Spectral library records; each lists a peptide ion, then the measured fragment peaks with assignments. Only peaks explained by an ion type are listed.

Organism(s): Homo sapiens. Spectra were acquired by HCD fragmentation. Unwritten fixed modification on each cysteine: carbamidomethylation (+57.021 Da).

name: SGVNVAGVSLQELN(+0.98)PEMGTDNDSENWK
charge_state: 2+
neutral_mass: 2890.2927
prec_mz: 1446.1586
mz: [214.119, 244.129, 333.192, 340.159, 358.173, 439.230, 440.215, 447.235, 457.241, 486.223, 510.268, 511.244, 528.276, 567.293, 568.273, 585.300, 656.373, 663.312, 666.350, 667.342, 684.369, 753.395, 754.378, 771.404, 778.336, 866.467, 884.478, 892.379, 1007.412, 1012.543, 1108.456, 1124.551, 1141.589, 1148.446, 1165.477, 1254.663, 1296.502, 1369.697, 1505.583, 1522.608, 1619.641, 1637.637, 1750.726, 1862.763, 1879.749, 1990.793, 2007.842, 2120.889, 2207.942, 2364.056]
intensity: [70, 44, 53, 22, 76, 20, 105, 52, 118, 20, 37, 66, 108, 64, 125, 100, 78, 157, 81, 127, 275, 68, 37, 77, 58, 56, 51, 150, 75, 88, 49, 36, 83, 37, 238, 41, 139, 112, 116, 999, 21, 250, 109, 34, 86, 75, 66, 47, 169, 81]
assignment: ["internal VN", "b3+", "y2+", "b4-H2O+", "b4+", "b5-H2O+", "b5-NH3+", "y3+", "b5+", "internal QELN(+0.98)", "b6-H2O+", "b6-NH3+", "b6+", "b7-H2O+", "b7-NH3+", "b7+", "a8+", "y5+", "b8-H2O+", "b8-NH3+", "b8+", "b9-H2O+", "b9-NH3+", "b9+", "y6+", "b10-H2O+", "b10+", "y7+", "y8+", "b11+", "y9+", "b12-NH3+", "b12+", "y10-NH3+", "y10+", "b13+", "y11+", "b14+", "y13-NH3+", "y13+", "y14-H2O+", "y14+", "y15+", "y16-NH3+", "y16+", "y17-NH3+", "y17+", "y18+", "y19+", "y21+"]
Confidence in the match: 0.99

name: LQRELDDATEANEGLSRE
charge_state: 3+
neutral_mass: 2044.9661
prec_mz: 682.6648
mz: [102.055, 173.128, 186.088, 187.072, 201.124, 203.103, 226.082, 231.099, 244.093, 304.163, 315.130, 391.194, 398.250, 435.719, 471.239, 504.272, 512.755, 521.762, 561.300, 577.282, 586.280, 612.796, 621.801, 640.372, 672.337, 676.994, 690.344, 743.339, 755.405, 787.359, 804.384, 828.387, 857.420, 858.399, 870.432, 875.420, 941.476, 987.443, 1004.471, 1024.505, 1042.531, 1105.506, 1171.557, 1242.592]
intensity: [275, 104, 66, 41, 155, 41, 38, 131, 142, 126, 42, 304, 38, 152, 108, 167, 253, 56, 999, 235, 115, 43, 54, 44, 55, 56, 483, 62, 154, 114, 739, 65, 43, 204, 306, 486, 401, 104, 232, 163, 193, 124, 159, 62]
assignment: ["imm. E", "internal LS-CO", "internal AN", "internal DA", "internal LS", "internal TE-CO", "internal NE-H2O", "internal TE", "internal NE", "y2+", "internal EAN", "y3+", "b3+", "b7++", "b8++", "y4+", "b9-H2O++", "b9++", "y5+", "b10-H2O++", "b10++", "b11-H2O++", "b11++", "b5+", "y6-H2O+", "parent-NH3+++", "y6+", "b13++", "b6+", "y7-NH3+", "y7+", "b15++", "y8-H2O+", "y8-NH3+", "b7+", "y8+", "b8+", "y9-NH3+", "y9+", "b9-H2O+", "b9+", "y10+", "b10+", "b11+"]
Confidence in the match: 0.99